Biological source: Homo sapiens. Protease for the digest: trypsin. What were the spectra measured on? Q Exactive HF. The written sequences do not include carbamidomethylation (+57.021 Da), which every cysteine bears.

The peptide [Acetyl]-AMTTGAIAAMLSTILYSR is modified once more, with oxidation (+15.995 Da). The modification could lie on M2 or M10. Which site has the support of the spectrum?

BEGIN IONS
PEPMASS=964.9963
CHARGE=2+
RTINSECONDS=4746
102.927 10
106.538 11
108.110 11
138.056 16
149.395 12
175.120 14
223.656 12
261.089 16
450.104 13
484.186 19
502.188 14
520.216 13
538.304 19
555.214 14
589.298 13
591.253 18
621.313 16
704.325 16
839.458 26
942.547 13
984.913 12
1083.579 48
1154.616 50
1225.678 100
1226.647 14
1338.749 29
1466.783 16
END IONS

The site that agrees with y9 at 1083.579, y10 at 1154.616 and y11 at 1225.678 is M2 and not M10. M2 carries the modification: [Acetyl]-AM[Oxidation]TTGAIAAMLSTILYSR.

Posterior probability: 0.85
Labelled peaks: 175.120 y1, 538.304 y4, 839.458 y7, 1083.579 y9, 1154.616 y10, 1225.678 y11, 1338.749 y12, 1466.783 y14, 261.089 b2, 520.216 b5, 591.253 b6, 704.325 b7, 502.188 b5-18